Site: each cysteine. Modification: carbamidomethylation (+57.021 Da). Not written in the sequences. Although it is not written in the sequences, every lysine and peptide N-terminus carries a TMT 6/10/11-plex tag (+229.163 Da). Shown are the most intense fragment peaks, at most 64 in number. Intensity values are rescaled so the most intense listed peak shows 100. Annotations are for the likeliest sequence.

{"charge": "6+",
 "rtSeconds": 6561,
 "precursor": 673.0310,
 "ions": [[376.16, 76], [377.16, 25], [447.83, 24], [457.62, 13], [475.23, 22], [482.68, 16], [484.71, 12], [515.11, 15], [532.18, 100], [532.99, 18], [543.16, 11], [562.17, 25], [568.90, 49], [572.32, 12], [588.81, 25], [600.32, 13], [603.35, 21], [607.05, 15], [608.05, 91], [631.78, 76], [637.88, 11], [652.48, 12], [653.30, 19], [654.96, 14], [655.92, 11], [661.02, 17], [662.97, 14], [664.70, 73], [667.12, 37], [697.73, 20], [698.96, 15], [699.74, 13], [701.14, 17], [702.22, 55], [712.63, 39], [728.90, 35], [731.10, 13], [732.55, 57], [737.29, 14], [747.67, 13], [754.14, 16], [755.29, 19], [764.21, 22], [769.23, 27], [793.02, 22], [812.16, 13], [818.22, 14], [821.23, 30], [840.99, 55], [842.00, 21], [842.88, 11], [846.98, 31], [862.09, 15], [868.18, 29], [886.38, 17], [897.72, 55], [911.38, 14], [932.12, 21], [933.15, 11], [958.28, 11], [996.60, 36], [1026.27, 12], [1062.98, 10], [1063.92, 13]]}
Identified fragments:
  376.16 y1 +K
  475.23 y2 +V
  532.18 y3 +G
  958.28 y7
  562.17 b3 +AFN
  603.35 b7²⁺
  631.78 b8²⁺ +G
  862.09 b12²⁺
  911.38 b13²⁺ +V
  996.60 b15²⁺ +AV
  377.16 y1 13C
  532.99 y3 13C
First choice: AFNNKGDGPYSLVAVINSAQDAPSEAPTEVGVK
ID confidence: strong
Alternatives: none
Mods: only the fixed ones
Share of listed intensity explained: 26%
Protein match: Contactin-1 (Cntn1, P12960)
Observed mass: 4032.142 Da
Order not shown by the fragments: A1-N3, N4-D7, P9-L12, A14-V15, I16-A26, P27-V30

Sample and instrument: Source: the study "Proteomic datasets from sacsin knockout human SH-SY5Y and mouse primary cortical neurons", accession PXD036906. Biological source: Mus musculus. Proteolysis was carried out with trypsin. Fragmentation used: CID. MS2 resolution: low (0.5 m/z tolerance).